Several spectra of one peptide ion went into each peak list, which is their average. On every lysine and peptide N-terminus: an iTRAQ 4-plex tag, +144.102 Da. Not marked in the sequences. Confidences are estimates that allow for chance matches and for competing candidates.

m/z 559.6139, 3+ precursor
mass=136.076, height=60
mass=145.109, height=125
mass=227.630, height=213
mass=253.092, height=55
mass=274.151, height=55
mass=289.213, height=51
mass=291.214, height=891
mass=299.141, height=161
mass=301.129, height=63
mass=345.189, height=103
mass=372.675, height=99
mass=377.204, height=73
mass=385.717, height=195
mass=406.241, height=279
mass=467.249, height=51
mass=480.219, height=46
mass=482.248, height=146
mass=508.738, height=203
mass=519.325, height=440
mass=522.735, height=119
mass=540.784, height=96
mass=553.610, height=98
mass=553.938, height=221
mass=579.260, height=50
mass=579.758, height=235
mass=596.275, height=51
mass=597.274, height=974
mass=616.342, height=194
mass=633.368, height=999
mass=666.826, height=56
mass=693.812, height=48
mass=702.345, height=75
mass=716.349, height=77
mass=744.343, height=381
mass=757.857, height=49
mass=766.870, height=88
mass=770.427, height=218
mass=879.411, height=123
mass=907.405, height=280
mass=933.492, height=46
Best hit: EAHDFYHNLDK
Confidence in the match: almost certain
Mods: only the fixed ones
Formula: C70[13C]6H109N19[15N]2O22
Calculated monoisotopic mass: 1675.8198 Da
Taxon: Plasmodium falciparum
Labelled peaks: 291.21: y(1) | 406.24: y(2) | 519.33: y(3) | 633.37: y(4) | 770.43: y(5) | 385.72: y(5) 2+ | 933.49: y(6) | 467.25: y(6) 2+ | 540.78: y(7) 2+ | 666.83: y(9) 2+ | 702.35: y(10) 2+ | 274.15: b(1) | 345.19: b(2) | 482.25: b(3) | 597.27: b(4) | 299.14: b(4) 2+ | 744.34: b(5) | 372.68: b(5) 2+ | 907.41: b(6) | 522.74: b(7) 2+ | 579.76: b(8) 2+ | 693.81: b(10) 2+ | 616.34: y(4)-NH3 | 377.20: y(5)-NH3 2+ | 579.26: b(4)-H2O | 716.35: a(5) | 879.41: a(6) | 553.61: precursor-H2O 3+ | 553.94: precursor-NH3 3+ | 253.09: internal HD | 301.13: internal YH | 480.22: internal HNLD | 136.08: imm Y | 145.11: intact tag

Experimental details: Derived from Plasmodium falciparum. Fragmentation technique: HCD.